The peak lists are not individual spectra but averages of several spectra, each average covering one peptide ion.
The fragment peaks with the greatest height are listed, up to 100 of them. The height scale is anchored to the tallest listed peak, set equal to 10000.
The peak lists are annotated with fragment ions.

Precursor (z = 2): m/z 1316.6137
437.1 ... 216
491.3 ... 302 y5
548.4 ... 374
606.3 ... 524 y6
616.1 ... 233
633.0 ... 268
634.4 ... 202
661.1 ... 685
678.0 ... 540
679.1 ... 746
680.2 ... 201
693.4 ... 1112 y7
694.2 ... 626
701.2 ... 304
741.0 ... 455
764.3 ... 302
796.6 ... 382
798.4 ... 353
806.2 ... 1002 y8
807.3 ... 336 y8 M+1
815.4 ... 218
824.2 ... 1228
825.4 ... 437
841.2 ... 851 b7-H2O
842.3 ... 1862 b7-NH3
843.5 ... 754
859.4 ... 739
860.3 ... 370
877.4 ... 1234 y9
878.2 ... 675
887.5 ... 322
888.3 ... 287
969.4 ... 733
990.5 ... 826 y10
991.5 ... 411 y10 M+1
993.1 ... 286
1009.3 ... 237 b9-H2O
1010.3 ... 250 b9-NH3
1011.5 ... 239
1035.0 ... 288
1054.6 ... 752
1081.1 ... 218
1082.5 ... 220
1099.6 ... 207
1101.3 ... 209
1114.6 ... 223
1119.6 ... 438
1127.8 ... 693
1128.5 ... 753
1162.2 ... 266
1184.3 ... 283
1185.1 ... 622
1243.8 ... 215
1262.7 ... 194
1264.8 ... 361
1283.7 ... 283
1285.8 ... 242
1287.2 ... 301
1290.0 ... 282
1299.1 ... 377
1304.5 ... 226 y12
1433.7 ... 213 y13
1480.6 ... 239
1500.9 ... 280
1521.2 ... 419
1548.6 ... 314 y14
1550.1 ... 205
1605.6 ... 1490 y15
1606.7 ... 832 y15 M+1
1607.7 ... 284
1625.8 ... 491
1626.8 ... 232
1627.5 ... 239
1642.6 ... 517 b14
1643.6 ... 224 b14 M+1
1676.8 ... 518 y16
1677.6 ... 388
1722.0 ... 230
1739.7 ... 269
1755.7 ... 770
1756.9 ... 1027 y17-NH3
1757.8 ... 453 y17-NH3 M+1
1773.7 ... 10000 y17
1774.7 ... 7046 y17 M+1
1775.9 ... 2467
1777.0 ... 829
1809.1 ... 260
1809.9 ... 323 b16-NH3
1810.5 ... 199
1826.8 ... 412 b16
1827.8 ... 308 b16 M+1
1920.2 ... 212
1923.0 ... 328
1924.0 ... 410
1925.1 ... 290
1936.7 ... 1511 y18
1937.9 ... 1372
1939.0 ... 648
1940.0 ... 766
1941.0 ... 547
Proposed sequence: TYNFGLYPAGDEWQLALSDGETGK
Posterior probability: 0.99
Mods: none
Monoisotopic mass: 2631.2129 Da
Order not fixed by the main ion series: T1-L6, W13-Q14, G20-K24

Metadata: The analysed material came from Escherichia coli. Fragmentation by CID. Fragments were measured at unit resolution, so match them within 0.5 m/z.